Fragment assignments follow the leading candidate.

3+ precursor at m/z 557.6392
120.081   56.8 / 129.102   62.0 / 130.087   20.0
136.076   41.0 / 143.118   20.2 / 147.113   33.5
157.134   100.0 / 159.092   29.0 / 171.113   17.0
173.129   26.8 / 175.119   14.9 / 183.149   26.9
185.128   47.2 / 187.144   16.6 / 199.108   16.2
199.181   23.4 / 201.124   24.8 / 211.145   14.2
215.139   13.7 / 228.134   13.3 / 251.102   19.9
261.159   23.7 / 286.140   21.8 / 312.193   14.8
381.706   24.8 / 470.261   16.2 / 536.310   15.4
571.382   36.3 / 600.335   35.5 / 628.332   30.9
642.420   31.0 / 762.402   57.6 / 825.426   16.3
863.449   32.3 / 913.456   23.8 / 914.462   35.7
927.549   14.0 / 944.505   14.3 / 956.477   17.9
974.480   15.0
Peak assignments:
* 147.113 = y1 +K
* 536.310 = y4 +FLE
* 762.402 = y6 +PE
* 381.706 = y6^2+
* 863.449 = y7 +T
* 185.128 = b2 +AI
* 470.261 = b5 +LN(deam)G
* 129.102 = y1-18
* 130.087 = y1-17
* 974.480 = y8-17
* 157.134 = a2
* 286.140 = internal LN(deam)G
* 120.081 = imm F
Candidate peptides: {"AILN(deam)GPIQTPEFLEK": "probable"}
Mods: deamidation on N4 | Formula: C77H123N17O24 | Error: +1.8 ppm | Matched intensity: 45% | Precursor neutral mass: 1669.896 Da | Order taken from the database: A1-I2, L3-G5, P6-Q8, P10-E11, F12-E14

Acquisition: Sample: Maribacter sp. MAR_2009_72. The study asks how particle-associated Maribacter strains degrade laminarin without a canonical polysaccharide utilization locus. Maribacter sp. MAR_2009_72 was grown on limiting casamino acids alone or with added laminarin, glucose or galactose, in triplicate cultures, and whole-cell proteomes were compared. Recorded for this sample: strain: MAR_2009_72 (DSM 29384); material: cells; medium: HaHa_100V with 0.3 g/L casamino acids; treatment: galactose; dose: 2 g/L; time: harvest at OD600 0.25. The proteins underwent trypsin digestion. Acquisition details: instrument Q Exactive HF, fragmentation HCD.